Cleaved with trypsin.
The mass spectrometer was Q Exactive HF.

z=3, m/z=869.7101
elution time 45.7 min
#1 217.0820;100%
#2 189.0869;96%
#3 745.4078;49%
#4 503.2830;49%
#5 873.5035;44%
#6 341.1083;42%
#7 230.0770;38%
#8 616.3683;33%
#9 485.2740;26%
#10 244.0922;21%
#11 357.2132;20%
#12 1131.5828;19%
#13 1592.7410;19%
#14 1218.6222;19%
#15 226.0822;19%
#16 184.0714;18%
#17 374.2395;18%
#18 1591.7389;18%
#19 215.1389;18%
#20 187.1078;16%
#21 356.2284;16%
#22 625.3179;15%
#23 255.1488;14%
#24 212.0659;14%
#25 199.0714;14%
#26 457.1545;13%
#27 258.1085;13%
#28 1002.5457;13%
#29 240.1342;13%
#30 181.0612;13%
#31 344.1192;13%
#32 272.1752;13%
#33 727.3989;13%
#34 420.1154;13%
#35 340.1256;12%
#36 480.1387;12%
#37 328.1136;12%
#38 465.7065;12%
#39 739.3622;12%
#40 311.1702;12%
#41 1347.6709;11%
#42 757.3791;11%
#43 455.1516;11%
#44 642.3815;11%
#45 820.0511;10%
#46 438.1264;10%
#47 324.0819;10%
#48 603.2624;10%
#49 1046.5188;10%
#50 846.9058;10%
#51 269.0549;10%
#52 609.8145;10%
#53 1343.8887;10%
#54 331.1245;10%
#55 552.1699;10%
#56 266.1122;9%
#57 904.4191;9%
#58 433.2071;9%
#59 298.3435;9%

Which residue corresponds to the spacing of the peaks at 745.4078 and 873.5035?
It works out to 128.0957, which fits lysine (K) (residue mass 128.0950).

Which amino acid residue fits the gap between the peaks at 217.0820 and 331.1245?
A gap of 114.0425 fits asparagine (N), residue mass 114.0429.

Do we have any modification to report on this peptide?
No, none.

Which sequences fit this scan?
SENNDQNDVDEESEEKEIEQVK
Est. probability: 99%
Other possibilities: none in contention

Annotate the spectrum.
a2: 189.09
b2-H2O: 199.07
b2: 217.08
int EN-H2O: 226.08
int ND: 230.08
int EN: 244.09
int EQ: 258.11
b3: 331.12
int NND: 344.12
y3-H2O: 356.23
y3-NH3: 357.21
y3: 374.24
y4-H2O: 485.27
y4: 503.28
y10^2+: 609.81
y5: 616.37
y6-H2O: 727.40
y6: 745.41
y7: 873.50
y8: 1002.55
y9: 1131.58
y10: 1218.62
y11: 1347.67
y13: 1591.74
y13 13C: 1592.74